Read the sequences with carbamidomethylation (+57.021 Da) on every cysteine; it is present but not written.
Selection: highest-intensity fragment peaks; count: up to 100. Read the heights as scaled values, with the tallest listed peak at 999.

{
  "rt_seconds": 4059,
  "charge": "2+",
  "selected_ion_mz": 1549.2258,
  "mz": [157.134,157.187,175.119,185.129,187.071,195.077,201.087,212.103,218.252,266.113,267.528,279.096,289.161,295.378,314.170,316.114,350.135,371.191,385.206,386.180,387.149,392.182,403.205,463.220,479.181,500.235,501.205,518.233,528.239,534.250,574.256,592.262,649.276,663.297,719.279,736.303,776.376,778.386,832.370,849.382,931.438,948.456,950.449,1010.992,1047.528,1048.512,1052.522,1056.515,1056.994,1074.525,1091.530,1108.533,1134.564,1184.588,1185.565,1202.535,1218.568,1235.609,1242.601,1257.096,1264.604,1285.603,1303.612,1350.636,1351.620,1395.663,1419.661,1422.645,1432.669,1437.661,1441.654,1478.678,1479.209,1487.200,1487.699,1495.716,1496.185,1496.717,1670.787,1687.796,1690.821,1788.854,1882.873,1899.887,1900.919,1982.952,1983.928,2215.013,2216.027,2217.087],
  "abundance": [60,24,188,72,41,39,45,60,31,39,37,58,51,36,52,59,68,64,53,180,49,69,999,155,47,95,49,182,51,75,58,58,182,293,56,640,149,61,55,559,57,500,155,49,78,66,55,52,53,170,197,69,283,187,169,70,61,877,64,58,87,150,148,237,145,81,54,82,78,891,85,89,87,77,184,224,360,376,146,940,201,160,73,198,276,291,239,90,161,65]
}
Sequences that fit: {"[Carbamyl]-TLYDAELSQMQSHISDTSVVLSMDNNR": "confident, 99%"}
Modifications: carbamylation on the N-terminus | Chemical formula: C127H205N37O49S2 | Explained intensity: 54% | Bond coverage: 14 of 26 | Stretches of unproven order: T1-E6, L7-S12, H13-I14, L21-S22
Interpreted peaks:
- 175.119: y1
- 289.161: y2
- 403.205: y3
- 518.233: y4
- 649.276: y5
- 849.382: y7
- 948.456: y8
- 1047.528: y9
- 1134.564: y10
- 1235.609: y11
- 1350.636: y12
- 1437.661: y13
- 1687.796: y15
- 736.303: b6
- 386.180: y3-17
- 501.205: y4-17
- 719.279: y6-17
- 832.370: y7-17
- 931.438: y8-17
- 1218.568: y11-17
- 1419.661: y13-18
- 1670.787: y15-17
- 187.071: int(DA)
- 201.087: int(AE)
- 279.096: int(YD)
- 314.170: int(AEL)
- 316.114: int(DAE)
- 350.135: int(YDA)
- 392.182: int(LYD)
- 463.220: int(LYDA)
- 479.181: int(YDAE)

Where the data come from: Source organism: Homo sapiens. Protease for the digest: trypsin. Which fragmentation method? HCD.